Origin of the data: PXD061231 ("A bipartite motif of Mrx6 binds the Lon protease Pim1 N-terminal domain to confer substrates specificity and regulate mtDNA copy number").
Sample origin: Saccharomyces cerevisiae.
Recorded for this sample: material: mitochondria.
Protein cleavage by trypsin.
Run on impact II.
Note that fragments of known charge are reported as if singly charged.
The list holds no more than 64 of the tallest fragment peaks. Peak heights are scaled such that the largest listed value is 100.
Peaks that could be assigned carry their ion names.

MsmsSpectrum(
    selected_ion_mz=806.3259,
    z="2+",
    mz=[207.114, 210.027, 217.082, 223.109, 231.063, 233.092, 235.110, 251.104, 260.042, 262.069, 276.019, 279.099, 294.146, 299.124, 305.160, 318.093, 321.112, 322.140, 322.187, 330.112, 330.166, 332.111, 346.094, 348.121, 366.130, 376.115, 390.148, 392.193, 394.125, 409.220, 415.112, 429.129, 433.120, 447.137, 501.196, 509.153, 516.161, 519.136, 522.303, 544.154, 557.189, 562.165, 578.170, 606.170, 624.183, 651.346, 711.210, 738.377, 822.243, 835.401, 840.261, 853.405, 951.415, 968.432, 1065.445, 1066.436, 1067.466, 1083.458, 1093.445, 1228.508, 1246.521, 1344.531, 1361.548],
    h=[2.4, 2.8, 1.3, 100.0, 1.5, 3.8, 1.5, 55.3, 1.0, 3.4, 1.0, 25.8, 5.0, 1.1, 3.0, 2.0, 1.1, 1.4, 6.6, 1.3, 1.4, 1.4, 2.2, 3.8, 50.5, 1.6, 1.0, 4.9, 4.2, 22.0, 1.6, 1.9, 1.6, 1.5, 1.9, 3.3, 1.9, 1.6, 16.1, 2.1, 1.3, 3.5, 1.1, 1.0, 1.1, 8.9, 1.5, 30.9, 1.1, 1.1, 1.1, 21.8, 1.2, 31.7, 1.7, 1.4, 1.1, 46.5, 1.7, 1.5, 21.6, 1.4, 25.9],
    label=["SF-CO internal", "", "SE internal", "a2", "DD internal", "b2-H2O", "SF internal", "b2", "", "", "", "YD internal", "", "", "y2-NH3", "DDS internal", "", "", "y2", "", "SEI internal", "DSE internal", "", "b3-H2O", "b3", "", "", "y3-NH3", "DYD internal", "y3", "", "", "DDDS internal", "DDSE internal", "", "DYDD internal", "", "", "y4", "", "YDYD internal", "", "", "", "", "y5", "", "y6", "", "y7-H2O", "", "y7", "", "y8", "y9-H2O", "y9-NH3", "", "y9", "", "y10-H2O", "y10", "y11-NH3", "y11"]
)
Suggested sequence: SYDYDDDSEISFR
Assignment confidence: 99%
Mods: none
Elemental formula: C69H94N16O29
Precursor error: -0.0 ppm
Matched intensity: 91%
Cleavages seen: 10 of 12
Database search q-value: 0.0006
Protein: ATP-dependent RNA helicase MSS116, mitochondrial (MSS116, P15424)
Protein's organism: Saccharomyces cerevisiae
Residues the ladder does not order: S1-Y2, F12-R13